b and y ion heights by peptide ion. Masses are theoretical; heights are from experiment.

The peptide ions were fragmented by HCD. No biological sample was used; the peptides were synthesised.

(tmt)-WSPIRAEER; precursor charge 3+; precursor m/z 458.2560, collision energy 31
175.119|0.670 = y1
252.624|0.010 = y4^2+
304.162|0.880 = y2
330.675|0.030 = y5^2+
416.250|0.120 = b1
433.204|0.100 = y3
435.263|0.210 = b5^2+
479.259|0.160 = y8^2+
503.282|1.000 = b2
504.241|0.320 = y4
535.303|0.880 = b7^2+
599.825|0.570 = b8^2+
600.334|0.490 = b3
713.418|0.120 = b4
870.479|0.010 = y7

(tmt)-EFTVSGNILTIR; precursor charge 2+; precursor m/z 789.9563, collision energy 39
175.119|0.880 = y1
288.203|0.120 = y2
359.213|1.000 = b1
389.251|0.150 = y3
502.335|0.080 = y4
506.281|0.380 = b2
607.329|0.450 = b3
615.419|0.070 = y5
706.397|0.440 = b4
786.483|0.190 = y7
793.429|0.190 = b5
850.451|0.170 = b6
873.515|0.360 = y8
964.494|0.680 = b7
972.584|0.230 = y9
1073.631|0.250 = y10
1077.578|0.220 = b8
1190.662|0.110 = b9
1220.700|0.370 = y11
1291.710|0.060 = b10

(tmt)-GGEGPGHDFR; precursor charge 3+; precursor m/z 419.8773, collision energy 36
175.119|0.240 = y1
287.192|0.070 = b1
287.640|0.240 = y4^2+
316.151|0.050 = y5^2+
322.187|1.000 = y2
344.213|0.250 = b2
364.677|0.050 = y6^2+
393.188|0.020 = y7^2+
437.214|0.260 = y3
468.722|0.020 = b8^2+
473.256|0.530 = b3
530.277|0.760 = b4
574.273|0.150 = y4
627.330|0.050 = b5
631.295|0.330 = y5
684.351|0.190 = b6
728.347|0.060 = y6
785.369|0.040 = y7

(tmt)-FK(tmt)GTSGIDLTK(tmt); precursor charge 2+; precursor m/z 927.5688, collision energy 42
376.276|1.000 = y1
377.239|0.440 = b1
477.323|0.520 = y2
490.302|0.030 = b5^2+
518.813|0.090 = b6^2+
575.355|0.060 = b7^2+
590.407|0.800 = y3
632.869|0.270 = b8^2+
689.411|0.020 = b9^2+
705.434|0.210 = y4
734.497|0.440 = b2
739.453|0.060 = y10^2+
739.935|0.020 = b10^2+
791.518|0.190 = b3
818.518|0.040 = y5
875.540|0.120 = y6
892.566|0.110 = b4
962.572|0.120 = y7
979.598|0.130 = b5
1036.619|0.270 = b6
1063.620|0.040 = y8
1120.641|0.150 = y9
1149.703|0.120 = b7
1264.730|0.600 = b8
1377.814|0.070 = b9
1477.899|0.040 = y10
1478.862|0.040 = b10

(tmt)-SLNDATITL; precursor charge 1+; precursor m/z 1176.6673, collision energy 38
317.202|0.330 = b1
430.286|0.170 = b2
544.329|0.180 = b3
659.356|1.000 = b4
730.393|0.320 = b5
831.441|0.310 = b6
944.525|0.050 = b7
1045.573|0.020 = b8

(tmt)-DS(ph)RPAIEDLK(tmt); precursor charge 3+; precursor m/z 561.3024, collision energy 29
334.652|0.430 = b3^2+
345.197|0.960 = b1
376.276|0.530 = y1
418.697|0.080 = b5^2+
475.239|0.250 = b6^2+
489.360|1.000 = y2
507.805|0.170 = y7^2+
512.195|0.070 = b2
539.760|0.230 = b7^2+
585.856|0.270 = y8^2+
597.274|0.500 = b8^2+
604.387|0.450 = y3
653.816|0.070 = b9^2+
669.355|0.360 = y9^2+
733.429|0.420 = y4
846.513|0.070 = y5
1014.603|0.270 = y7

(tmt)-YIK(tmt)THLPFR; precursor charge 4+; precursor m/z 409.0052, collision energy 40
175.119|0.680 = y1
210.124|0.110 = y3^2+
322.187|0.240 = y2
393.234|0.420 = b1
419.240|1.000 = y3
432.291|0.730 = b3^2+
482.815|0.470 = b4^2+
506.318|0.180 = b2
532.324|0.130 = y4
551.345|0.070 = b5^2+
669.383|0.030 = y5
863.576|0.020 = b3
964.623|0.010 = b4

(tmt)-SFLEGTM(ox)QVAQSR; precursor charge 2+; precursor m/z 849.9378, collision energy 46
175.119|0.600 = y1
262.151|0.160 = y2
317.202|1.000 = b1
390.210|0.120 = y3
461.247|0.170 = y4
464.271|0.880 = b2
497.243|0.010 = y9^2+
560.315|0.100 = y5
577.355|0.590 = b3
688.374|0.120 = y6
706.397|0.480 = b4
763.419|0.310 = b5
864.466|0.270 = b6
993.478|0.040 = y9

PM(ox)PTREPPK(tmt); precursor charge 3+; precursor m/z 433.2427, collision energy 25
245.095|0.200 = b2
285.694|0.020 = y3^2+
364.673|0.040 = b6^2+
376.276|0.020 = y1
413.200|0.010 = b7^2+
473.328|0.040 = y2
478.790|0.010 = y6^2+
527.316|1.000 = y7^2+
570.381|0.040 = y3
600.834|0.130 = y8^2+

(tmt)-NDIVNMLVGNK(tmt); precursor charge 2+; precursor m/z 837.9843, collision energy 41
344.213|0.150 = b1
376.276|0.100 = y1
459.240|1.000 = b2
490.319|0.030 = y2
547.340|0.080 = y3
572.324|0.210 = b3
646.409|0.030 = y4
671.393|0.110 = b4
759.493|0.010 = y5
785.435|0.160 = b5